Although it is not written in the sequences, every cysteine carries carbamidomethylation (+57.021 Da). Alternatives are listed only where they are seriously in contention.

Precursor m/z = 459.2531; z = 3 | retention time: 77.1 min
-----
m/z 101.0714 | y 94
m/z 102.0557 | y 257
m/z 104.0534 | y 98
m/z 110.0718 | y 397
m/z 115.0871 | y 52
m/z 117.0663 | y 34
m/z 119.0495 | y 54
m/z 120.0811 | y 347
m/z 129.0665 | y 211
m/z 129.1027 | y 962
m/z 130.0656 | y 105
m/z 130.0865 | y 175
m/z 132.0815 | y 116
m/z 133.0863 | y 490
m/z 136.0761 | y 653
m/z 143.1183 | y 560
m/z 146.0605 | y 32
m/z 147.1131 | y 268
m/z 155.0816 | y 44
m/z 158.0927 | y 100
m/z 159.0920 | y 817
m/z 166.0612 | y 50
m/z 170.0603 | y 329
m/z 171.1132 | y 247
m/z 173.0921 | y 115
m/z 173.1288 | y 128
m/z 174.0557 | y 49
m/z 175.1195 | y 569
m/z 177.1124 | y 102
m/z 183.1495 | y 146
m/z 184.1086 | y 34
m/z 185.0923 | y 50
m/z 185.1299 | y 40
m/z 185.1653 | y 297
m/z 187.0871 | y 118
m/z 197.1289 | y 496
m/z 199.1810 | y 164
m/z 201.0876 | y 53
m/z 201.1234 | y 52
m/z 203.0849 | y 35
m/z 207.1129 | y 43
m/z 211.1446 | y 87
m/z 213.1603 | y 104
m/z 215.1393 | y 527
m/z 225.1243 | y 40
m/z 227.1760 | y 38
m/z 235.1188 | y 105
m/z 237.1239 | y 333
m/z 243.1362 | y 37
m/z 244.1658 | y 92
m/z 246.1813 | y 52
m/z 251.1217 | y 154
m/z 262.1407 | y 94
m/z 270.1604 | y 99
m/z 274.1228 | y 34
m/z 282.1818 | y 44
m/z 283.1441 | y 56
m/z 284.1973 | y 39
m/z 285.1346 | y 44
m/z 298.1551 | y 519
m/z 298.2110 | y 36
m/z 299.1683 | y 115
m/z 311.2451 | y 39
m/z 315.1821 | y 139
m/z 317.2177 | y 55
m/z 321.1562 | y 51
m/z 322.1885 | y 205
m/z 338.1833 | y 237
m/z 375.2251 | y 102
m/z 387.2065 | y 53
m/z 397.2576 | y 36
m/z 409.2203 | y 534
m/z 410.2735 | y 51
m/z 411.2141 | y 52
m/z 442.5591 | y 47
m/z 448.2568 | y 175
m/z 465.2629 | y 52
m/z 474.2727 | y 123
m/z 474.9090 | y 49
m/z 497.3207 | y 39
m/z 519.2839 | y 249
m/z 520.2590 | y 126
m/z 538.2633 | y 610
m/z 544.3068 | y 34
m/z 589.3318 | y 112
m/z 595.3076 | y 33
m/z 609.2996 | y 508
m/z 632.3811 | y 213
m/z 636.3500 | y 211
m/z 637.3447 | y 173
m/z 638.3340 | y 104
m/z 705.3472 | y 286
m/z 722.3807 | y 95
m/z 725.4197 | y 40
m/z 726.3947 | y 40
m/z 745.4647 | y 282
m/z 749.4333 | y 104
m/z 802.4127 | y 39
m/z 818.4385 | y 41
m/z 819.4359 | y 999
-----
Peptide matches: {"EIWKPLAEAYR": "confident, 99%"}
Molecular formula: C65H98N16O17 | Precursor mass error: +5.7 ppm | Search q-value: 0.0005 | Measured neutral mass: 1374.737 Da | Order not fixed by the main ion series: E1-I2
What each peak is: 819.4359: y7; 159.0920: imm. W; 136.0761: imm. Y; 538.2633: y4; 175.1195: y1; 409.2203: y3; 215.1393: a2; 609.2996: y5; 102.0557: a1; 338.1833: y2; 636.3500: b5-H2O; 183.1495: int. PL-CO; 315.1821: int. WK; 520.2590: y4-H2O; 474.2727: y8++; 173.0921: int. AE-CO; 749.4333: b6-H2O; 375.2251: b6-H2O++; 158.0927: y1-NH3; 722.3807: y6; 211.1446: int. PL; 201.0876: int. AE; 465.2629: y8-H2O++; 321.1562: y2-NH3; 282.1818: int. PLA; 225.1243: b2-H2O; 185.1299: int. LA; 802.4127: y7-NH3; 243.1362: b2

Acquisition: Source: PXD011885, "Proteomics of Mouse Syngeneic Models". The sample was prepared from Mus musculus. Sample details: strain: A20; tumor type: B cell lymphoma; extract: membrane-enriched fraction. Proteolysis was carried out with trypsin. For these measurements the instrument was Q Exactive and fragmentation was done by HCD.